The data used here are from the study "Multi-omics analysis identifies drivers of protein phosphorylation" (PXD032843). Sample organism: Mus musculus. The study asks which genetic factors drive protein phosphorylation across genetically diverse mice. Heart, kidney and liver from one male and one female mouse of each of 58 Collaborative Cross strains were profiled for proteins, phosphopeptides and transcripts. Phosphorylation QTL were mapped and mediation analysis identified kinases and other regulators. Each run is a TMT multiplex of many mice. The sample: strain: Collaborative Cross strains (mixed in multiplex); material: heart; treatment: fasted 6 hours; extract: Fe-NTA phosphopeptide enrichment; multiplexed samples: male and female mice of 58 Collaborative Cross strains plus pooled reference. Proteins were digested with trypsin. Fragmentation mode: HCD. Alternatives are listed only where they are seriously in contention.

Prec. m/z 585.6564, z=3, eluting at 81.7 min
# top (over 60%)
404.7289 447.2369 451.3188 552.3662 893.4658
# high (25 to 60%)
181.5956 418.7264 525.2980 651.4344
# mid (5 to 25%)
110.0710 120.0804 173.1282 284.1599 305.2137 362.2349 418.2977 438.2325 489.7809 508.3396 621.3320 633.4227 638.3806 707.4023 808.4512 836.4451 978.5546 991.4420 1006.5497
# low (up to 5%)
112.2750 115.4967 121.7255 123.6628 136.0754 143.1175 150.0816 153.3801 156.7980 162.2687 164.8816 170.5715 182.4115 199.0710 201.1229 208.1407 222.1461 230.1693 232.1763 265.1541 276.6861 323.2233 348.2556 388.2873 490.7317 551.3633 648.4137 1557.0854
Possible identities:
#1 (tmtpro)-GYLS(ph)EGLVTK(tmtpro) (confidence 99%)
Molecular formula: C64[13C]14H130N13[15N]4O25P | Error: -2.2 ppm | Species: Mus musculus
Fragment assignments: 451.3188 is y1 | 552.3662 is y2 | 276.6861 is y2(2+) | 651.4344 is y3 | 362.2349 is b1 | 525.2980 is b2 | 638.3806 is b3 | 991.4420 is b6 | 633.4227 is y3-H2O | 707.4023 is b4-H3PO4 | 836.4451 is b5-H3PO4 | 893.4658 is b6-H3PO4 | 1006.5497 is b7-H3PO4 | 173.1282 is int. VT-CO | 201.1229 is int. VT | 136.0754 is imm(Y) | 305.2137 is tag ion